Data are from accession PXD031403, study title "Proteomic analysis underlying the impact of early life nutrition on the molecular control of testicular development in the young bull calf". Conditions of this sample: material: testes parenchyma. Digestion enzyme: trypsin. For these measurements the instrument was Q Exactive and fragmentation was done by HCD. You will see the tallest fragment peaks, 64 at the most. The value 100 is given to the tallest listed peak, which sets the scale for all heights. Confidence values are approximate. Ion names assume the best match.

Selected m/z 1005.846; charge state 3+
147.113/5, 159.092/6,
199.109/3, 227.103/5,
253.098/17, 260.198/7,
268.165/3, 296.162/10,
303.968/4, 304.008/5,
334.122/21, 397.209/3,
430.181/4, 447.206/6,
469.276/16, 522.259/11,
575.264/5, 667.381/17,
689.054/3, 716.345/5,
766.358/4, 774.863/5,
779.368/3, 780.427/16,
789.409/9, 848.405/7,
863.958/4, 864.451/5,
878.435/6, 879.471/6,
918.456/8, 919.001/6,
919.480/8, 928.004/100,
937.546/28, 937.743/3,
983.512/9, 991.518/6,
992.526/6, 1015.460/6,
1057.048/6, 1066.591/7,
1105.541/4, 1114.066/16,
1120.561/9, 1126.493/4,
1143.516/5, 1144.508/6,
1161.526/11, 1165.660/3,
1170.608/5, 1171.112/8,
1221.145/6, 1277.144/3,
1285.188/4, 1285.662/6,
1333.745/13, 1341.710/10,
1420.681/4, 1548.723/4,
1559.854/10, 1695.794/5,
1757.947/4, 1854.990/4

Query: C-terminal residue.
K (lysine).

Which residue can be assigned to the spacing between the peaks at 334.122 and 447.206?
It works out to 113.084, which fits leucine or isoleucine (L/I) (residue mass 113.084).

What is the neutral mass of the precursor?
Multiplying (m/z − 1.00728) by 3 gives a neutral mass of 3014.516 Da.

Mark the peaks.
147.113 y1, 159.092 imm(W), 199.109 PT internal, 227.103 EP internal, 260.198 y2, 268.165 PAV internal, 296.162 PPT internal, 334.122 b2, 397.209 EPAV internal, 447.206 b3, 469.276 y8^2, 522.259 PPTPE internal, 575.264 b4, 667.381 y12^2, 780.427 y14^2, 879.471 y16^2, 919.001 y17-H2O^2, 919.480 y17-NH3^2, 928.004 y17^2, 937.546 y8, 983.512 y18-H2O^2, 992.526 y18^2, 1015.460 b8-NH3, 1057.048 y19^2, 1066.591 y9, 1105.541 y20-NH3^2, 1114.066 y20^2, 1143.516 b9-H2O, 1144.508 b9-NH3, 1161.526 b9, 1165.660 y10, 1170.608 y21^2, 1171.112 y21^2+i, 1221.145 y22^2, 1333.745 y12, 1341.710 y24^2, 1559.854 y14, 1757.947 y16, 1854.990 y17

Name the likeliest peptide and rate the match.
WM[Oxidation]LQTLNEEPPTPEPAVEPPRTPELK 0.99

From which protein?
Thioredoxin domain-containing protein 5 (TXNDC5, A0A3Q1LUG9), residues 168 to 193.

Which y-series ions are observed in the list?
y1, y2, y8, y9, y10, y12, y14, y16, y17, y18, y19, y20, y21, y22 and y24.

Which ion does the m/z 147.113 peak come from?
Ion y1 is the peak at m/z 147.113: the last residue (K), charge 1+.

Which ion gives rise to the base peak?
The peak at m/z 928.004 is the ion y17^2, which here means the last 17 residues (PPTPEPAVEPPRTPELK), charge 2+.